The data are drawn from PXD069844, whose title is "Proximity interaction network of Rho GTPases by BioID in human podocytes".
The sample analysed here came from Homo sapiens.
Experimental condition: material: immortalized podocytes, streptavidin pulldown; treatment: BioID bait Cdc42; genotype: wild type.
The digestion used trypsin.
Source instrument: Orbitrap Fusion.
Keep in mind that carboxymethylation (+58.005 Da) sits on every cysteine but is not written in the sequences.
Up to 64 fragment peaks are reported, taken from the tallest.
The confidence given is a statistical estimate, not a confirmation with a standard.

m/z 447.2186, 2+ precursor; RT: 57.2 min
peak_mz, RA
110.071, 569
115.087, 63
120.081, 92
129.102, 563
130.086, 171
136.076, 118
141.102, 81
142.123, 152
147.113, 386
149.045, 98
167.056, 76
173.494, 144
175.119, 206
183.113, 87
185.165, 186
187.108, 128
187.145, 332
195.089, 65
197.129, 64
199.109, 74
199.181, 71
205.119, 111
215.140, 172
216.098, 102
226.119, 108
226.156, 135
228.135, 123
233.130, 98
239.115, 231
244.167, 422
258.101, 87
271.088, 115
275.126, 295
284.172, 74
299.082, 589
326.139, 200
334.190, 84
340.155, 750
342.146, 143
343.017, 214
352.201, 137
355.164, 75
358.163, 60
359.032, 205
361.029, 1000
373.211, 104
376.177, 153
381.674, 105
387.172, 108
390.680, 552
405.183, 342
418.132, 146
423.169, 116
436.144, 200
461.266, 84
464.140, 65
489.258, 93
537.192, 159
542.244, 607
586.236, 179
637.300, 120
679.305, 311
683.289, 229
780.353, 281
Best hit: ITHHCPK
Estimated probability: 99%
Formula: C38H60N12O11S
Theoretical neutral mass: 892.4225 Da
Cleavages seen: 6 of 6
Species: Homo sapiens
Precursor neutral mass: 892.423 Da
Specificity: one end was not made by the enzyme
Marked peaks:
m/z 147.11: y1
m/z 244.17: y2
m/z 405.18: y3
m/z 542.24: y4
m/z 679.31: y5
m/z 340.16: y5++
m/z 780.35: y6
m/z 390.68: y6++
m/z 215.14: b2
m/z 352.20: b3
m/z 489.26: b4
m/z 129.10: y1-H2O
m/z 130.09: y1-NH3
m/z 226.16: y2-H2O
m/z 387.17: y3-H2O
m/z 381.67: y6-H2O++
m/z 197.13: b2-H2O
m/z 334.19: b3-H2O
m/z 187.15: a2
m/z 461.27: a4
m/z 239.12: internal TH
m/z 271.09: internal HC-CO
m/z 275.13: internal HH
m/z 299.08: internal HC
m/z 358.16: internal THH-H2O
m/z 376.18: internal THH
m/z 436.14: internal HHC
m/z 537.19: internal THHC
m/z 110.07: imm H